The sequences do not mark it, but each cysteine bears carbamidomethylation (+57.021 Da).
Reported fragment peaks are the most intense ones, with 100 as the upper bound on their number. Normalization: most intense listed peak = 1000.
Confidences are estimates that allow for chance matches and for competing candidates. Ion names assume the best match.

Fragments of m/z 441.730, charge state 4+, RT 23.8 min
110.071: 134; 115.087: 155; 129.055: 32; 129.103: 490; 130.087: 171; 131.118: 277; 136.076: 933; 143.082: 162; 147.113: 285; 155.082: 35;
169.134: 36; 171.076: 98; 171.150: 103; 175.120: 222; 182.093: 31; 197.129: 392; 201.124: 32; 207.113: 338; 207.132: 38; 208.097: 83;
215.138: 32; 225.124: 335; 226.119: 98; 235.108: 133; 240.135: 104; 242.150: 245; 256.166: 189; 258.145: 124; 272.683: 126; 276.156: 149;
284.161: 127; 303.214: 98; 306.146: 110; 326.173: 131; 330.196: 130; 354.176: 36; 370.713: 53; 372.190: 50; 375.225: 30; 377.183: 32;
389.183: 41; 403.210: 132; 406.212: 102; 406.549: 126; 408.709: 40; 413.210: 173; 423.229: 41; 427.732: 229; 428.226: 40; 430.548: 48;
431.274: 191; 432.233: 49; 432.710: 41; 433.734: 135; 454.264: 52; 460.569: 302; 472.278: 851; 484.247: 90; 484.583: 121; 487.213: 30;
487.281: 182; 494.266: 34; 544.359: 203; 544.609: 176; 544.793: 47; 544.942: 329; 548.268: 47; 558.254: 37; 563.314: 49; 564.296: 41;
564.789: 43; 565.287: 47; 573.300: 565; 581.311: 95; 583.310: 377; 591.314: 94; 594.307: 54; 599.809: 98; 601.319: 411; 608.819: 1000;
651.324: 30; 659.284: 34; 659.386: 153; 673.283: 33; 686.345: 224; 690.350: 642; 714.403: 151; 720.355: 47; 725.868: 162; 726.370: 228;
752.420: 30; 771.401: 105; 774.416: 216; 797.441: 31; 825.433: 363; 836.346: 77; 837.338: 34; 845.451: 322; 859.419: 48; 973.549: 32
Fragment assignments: 175.120 = y1; 303.214 = y2; 431.274 = y3; 544.359 = y4; 272.683 = y4^2; 659.386 = y5; 330.196 = y5^2; 774.416 = y6; 845.451 = y7; 423.229 = y7^2; 973.549 = y8; 487.281 = y8^2; 544.793 = y9^2; 573.300 = y10^2; 608.819 = y11^2; 406.212 = y11^3; 690.350 = y12^2; 460.569 = y12^3; 725.868 = y13^2; 484.247 = y13^3; 413.210 = y15^4; 242.150 = b2; 564.296 = y10-H2O^2; 564.789 = y10-NH3^2; 599.809 = y11-H2O^2; 225.124 = b2-NH3; 115.087 = int(AA-CO); 143.082 = int(AA); 207.113 = int(AY-CO); 235.108 = int(AY); 306.146 = int(AAY); 372.190 = int(AGDK); 377.183 = int(AAYA); 136.076 = immonium Y; 406.549 = y11^3+i; 484.583 = y13^3+i; 565.287 = y10-NH3^2+i; 726.370 = y13^2+i
Candidate sequences:
* LQAAYAGDKADDIQKR isolated at M+1: toss-up
* LQ[+0.9840]AAYAGDKADDIQKR: long shot
Deamidation and a 13C precursor both add about 1 Da.
Protein: Spectrin beta chain, non-erythrocytic 1 (SPTBN1, Q01082)
Residues: 1870-1885
Measured neutral mass: 1762.891 Da (M+1 peak)

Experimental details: Sample species: Homo sapiens. The protease used was trypsin. Method used for fragmentation: HCD.